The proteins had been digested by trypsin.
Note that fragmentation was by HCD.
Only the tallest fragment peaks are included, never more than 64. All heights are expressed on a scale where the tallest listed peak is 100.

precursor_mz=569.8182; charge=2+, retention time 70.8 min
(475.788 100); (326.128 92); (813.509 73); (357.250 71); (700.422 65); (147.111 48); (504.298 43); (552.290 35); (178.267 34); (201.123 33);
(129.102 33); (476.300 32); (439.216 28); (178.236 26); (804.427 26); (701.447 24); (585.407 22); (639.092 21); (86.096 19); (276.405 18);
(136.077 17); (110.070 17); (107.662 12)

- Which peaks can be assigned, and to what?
  475.788: y8²⁺; 326.128: b3; 813.509: y7; 357.250: y3; 700.422: y6; 147.111: y1; 504.298: y9²⁺; 552.290: b5; 129.102: y1-H2O; 439.216: b4; 86.096: Imm-L/I; 110.070: Imm-H

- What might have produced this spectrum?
  MGHLLTEPLK [0.99]

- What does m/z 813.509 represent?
  Peak at m/z 813.509, assigned y7: the last 7 residues (LLTEPLK), charge 1+.

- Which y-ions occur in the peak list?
  y1, y3, y6, y7, y8 and y9.